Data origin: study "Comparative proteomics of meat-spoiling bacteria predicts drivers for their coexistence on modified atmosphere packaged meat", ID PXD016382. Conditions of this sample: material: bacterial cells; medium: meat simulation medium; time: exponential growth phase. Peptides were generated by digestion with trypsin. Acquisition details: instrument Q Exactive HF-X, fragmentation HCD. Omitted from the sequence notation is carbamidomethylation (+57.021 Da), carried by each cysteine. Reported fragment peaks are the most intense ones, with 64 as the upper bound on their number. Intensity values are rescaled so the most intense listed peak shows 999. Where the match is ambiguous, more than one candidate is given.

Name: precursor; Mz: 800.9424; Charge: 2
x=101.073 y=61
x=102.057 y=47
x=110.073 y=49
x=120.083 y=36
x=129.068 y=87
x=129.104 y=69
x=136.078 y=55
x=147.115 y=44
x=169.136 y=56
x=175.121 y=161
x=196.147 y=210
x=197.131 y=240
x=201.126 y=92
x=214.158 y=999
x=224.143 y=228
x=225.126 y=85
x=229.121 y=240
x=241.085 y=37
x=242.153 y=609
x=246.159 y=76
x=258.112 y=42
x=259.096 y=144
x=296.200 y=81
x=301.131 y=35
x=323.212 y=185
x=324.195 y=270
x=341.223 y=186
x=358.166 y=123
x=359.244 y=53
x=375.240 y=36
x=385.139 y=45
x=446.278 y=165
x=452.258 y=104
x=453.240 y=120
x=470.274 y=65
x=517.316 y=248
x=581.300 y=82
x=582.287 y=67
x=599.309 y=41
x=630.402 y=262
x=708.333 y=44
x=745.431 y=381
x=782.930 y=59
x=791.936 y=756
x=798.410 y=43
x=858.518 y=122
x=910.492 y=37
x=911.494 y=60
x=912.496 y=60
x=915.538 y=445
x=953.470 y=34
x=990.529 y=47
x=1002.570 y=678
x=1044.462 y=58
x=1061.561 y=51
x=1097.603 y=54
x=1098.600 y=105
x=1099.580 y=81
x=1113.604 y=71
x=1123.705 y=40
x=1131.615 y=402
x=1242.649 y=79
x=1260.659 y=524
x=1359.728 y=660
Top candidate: QIVEESGIDIASLAR 0.99
Mods: none | Elemental formula: C68H117N19O25 | Explained intensity: 82% | Source protein: Xanthine phosphoribosyltransferase (xpt, A0A7Z8G5F6) | Location: 163-177 | Taxon: Carnobacterium divergens | Order not shown by the fragments: Q1-I2
Marked peaks:
* 101.07 = a1
* 102.06 = Imm-E
* 175.12 = y1
* 201.13 = SL internal
* 214.16 = a2
* 224.14 = b2-H2O
* 225.13 = b2-NH3
* 229.12 = VE internal
* 241.09 = EE-H2O internal
* 242.15 = b2
* 246.16 = y2
* 259.10 = EE internal
* 323.21 = b3-H2O
* 324.20 = b3-NH3
* 341.22 = b3
* 358.17 = VEE internal
* 359.24 = y3
* 446.28 = y4
* 452.26 = b4-H2O
* 453.24 = b4-NH3
* 517.32 = y5
* 581.30 = b5-H2O
* 582.29 = b5-NH3
* 599.31 = b5
* 630.40 = y6
* 745.43 = y7
* 791.94 = precursor-H2O++
* 858.52 = y8
* 915.54 = y9
* 953.47 = b9-H2O
* 1002.57 = y10
* 1113.60 = y11-H2O
* 1131.62 = y11
* 1242.65 = y12-H2O
* 1260.66 = y12
* 1359.73 = y13